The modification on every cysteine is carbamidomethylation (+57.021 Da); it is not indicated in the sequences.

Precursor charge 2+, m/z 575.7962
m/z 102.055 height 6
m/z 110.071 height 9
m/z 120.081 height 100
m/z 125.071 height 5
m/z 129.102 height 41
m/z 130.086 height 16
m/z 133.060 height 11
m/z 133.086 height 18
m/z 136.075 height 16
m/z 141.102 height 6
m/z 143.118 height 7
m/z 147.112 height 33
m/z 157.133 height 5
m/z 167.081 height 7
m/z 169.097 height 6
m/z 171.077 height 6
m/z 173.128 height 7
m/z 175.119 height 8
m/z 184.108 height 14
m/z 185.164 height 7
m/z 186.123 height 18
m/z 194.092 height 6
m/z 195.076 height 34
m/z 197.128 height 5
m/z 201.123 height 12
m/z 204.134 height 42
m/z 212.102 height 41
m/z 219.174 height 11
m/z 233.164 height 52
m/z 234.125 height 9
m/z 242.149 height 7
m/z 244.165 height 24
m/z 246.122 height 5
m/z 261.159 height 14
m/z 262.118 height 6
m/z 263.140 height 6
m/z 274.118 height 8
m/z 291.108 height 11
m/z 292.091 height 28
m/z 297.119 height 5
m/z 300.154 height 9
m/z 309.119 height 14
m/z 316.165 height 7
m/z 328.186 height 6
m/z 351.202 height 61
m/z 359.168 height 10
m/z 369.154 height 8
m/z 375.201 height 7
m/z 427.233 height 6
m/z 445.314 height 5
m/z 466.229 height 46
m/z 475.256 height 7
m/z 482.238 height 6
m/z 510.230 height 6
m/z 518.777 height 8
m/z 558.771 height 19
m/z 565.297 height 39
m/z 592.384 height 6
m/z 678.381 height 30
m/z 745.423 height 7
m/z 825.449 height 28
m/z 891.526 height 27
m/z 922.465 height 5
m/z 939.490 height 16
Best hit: NPNFLVDFGK
Probability: 0.99
Mods: none; Formula: C54H79N13O15; From protein: Methanethiol oxidase (SELENBP1, Q13228); Location: 439-448; Protein's organism: Homo sapiens; Observed mass: 1149.578 Da
Peak assignments: 120.081 is imm F | 351.202 is y(3) | 233.164 is internal-FL-CO | 466.229 is y(4) | 204.134 is y(2) | 212.102 is b(2) | 129.102 is y(1)-H2O | 565.297 is y(5) | 195.076 is b(2)-NH3 | 147.112 is y(1) | 678.381 is y(6) | 825.449 is y(7) | 186.123 is y(2)-H2O | 939.490 is y(8) | 130.086 is y(1)-NH3 | 309.119 is b(3)-NH3 | 261.159 is internal-FL | 184.108 is a(2) | 359.168 is internal-PNF | 234.125 is internal-NF-CO | 518.777 is y(9)++ | 375.201 is internal-NFL | 475.256 is internal-FLVD | 262.118 is internal-NF | 194.092 is b(2)-H2O | 328.186 is internal-LVD | 922.465 is y(8)-NH3

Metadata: Material from Homo sapiens was analysed. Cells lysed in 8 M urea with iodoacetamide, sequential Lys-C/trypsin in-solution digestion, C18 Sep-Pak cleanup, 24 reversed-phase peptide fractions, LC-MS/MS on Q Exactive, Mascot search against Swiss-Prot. Sample details: run type: fraction series; strain: MHCC97H; material: cells; health: hepatocellular carcinoma; method: Q Exactive, data-dependent LC-MS/MS. Precursor fragmentation: HCD.